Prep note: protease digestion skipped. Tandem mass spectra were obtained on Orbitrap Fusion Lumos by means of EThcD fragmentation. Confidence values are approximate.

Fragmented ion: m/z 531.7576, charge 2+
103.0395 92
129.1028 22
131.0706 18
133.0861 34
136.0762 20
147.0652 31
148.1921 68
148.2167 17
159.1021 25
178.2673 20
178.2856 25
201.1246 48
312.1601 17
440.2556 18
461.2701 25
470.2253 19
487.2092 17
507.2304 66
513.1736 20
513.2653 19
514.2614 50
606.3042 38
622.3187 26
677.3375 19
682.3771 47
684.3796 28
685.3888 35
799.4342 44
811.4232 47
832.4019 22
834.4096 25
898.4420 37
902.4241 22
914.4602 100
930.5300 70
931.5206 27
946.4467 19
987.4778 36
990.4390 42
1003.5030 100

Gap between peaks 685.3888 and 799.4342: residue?
Gap 114.0454: asparagine (N), residue mass 114.0429.

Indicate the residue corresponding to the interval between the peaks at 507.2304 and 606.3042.
Here the gap is 99.0738, a match for valine (V) with its residue mass of 99.0684.

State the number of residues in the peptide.
9 residues in total.

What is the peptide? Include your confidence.
DIPDVKNDF (very high, 99%)

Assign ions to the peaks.
y5+	622.3187
y7+	834.4096
z4+	507.2304
z5+	606.3042
c6+	685.3888
c7+	799.4342
c8+	914.4602
c6-H+	684.3796
a2+	201.1246

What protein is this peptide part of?
Volume-regulated anion channel subunit LRRC8A (LRRC8A, Q8IWT6), residues 364 to 372 (not unique: other genes encoding it, 4).